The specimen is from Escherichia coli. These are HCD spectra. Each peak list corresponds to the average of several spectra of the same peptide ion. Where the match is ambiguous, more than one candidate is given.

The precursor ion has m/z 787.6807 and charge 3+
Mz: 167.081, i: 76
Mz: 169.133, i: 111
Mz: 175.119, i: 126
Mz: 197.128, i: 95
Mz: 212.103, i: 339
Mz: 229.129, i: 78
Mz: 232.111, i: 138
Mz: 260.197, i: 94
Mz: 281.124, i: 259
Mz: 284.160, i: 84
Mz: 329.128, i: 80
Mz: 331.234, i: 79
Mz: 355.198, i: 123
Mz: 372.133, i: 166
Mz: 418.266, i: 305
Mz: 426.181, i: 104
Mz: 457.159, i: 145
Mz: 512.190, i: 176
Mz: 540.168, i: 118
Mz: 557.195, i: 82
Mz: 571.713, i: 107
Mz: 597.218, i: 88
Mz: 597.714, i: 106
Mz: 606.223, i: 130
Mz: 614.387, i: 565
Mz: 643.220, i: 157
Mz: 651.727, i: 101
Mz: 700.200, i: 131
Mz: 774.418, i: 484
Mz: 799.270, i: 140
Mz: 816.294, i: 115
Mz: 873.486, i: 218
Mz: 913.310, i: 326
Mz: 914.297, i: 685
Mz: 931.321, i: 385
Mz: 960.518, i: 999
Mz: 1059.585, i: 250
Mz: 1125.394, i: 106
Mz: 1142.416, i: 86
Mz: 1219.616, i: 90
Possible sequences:
1. QC(cam)MHC(cam)VDPNC(cam)VSVC(cam)PVSALK 99%
PTMs: carbamidomethylation on C2, carbamidomethylation on C5, carbamidomethylation on C10 and carbamidomethylation on C14
Elemental formula: C95H157N29O31S5
Theoretical neutral mass: 2360.0204 Da
Source protein: Hydrogenase-2 operon protein HybA (hybA, P0AAJ8)
Position in protein: 111-130
Taxon: Escherichia coli
Order taken from the database: Q1-H4, C5-V6, P8-N9, P15-V16, L19-K20
Interpreted peaks:
| m/z | ion |
|---|---|
| 960.518 | y(9) |
| 914.297 | b(7)-NH3 |
| 614.387 | y(6) |
| 774.418 | y(7) |
| 931.321 | b(7) |
| 212.103 | int PN |
| 913.310 | b(7)-H2O |
| 418.266 | y(4) |
| 1059.585 | y(10) |
| 873.486 | y(8) |
| 512.190 | int HC(cam)VD |
| 372.133 | int PNC(cam) |
| 643.220 | b(10)-NH3^2+ |
| 457.159 | b(7)-H2O^2+ |
| 799.270 | b(6)-NH3 |
| 700.200 | b(5)-NH3 |
| 355.198 | int PVSA |
| 540.168 | b(4)-NH3 |
| 816.294 | b(6) |
| 169.133 | int PV-CO |
| 571.713 | b(9)^2+ |
| 1125.394 | b(9)-NH3 |
| 651.727 | b(10)^2+ |
| 197.128 | int PV |
| 260.197 | y(2) |
| 1219.616 | y(11) |
| 1142.416 | b(9) |
| 284.160 | int PVS |
| 557.195 | b(4) |
| 331.234 | y(3) |